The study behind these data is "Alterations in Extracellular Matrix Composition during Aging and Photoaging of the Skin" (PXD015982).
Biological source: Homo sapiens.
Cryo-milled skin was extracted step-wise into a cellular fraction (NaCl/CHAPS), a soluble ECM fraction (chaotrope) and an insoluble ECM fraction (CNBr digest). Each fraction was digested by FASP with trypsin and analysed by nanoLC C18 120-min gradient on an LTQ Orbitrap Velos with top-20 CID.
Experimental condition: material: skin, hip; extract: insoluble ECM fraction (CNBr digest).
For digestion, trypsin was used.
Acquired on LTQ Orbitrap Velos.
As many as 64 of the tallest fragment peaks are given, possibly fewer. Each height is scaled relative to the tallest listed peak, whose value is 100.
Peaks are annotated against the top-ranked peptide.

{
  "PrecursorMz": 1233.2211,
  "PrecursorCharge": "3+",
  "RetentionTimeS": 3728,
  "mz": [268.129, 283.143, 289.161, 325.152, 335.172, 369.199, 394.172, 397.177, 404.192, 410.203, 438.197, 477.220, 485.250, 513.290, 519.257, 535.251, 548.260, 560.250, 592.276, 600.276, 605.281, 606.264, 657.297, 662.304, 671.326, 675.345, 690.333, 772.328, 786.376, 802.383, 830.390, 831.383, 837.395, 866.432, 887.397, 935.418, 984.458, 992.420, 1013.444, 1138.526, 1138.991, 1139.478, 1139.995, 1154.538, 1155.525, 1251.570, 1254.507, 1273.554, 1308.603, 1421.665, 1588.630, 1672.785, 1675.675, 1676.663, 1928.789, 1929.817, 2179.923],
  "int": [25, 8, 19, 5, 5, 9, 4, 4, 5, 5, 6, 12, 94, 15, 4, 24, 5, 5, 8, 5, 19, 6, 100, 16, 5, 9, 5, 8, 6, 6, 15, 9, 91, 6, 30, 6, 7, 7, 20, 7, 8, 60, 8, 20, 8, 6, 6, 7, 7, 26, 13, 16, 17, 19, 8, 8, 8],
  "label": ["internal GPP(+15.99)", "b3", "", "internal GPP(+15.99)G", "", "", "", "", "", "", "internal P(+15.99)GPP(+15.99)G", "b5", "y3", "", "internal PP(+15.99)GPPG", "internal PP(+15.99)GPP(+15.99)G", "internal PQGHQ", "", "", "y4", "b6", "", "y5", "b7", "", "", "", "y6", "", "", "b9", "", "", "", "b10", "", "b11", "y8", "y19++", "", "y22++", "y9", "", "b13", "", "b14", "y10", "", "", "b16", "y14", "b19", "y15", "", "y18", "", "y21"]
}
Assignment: GPQGHQGPAGPP(+15.99)GPP(+15.99)GPPGPPGVSGGGYDFGYDGDFYR (medium)
Precursor neutral mass: 3696.641 Da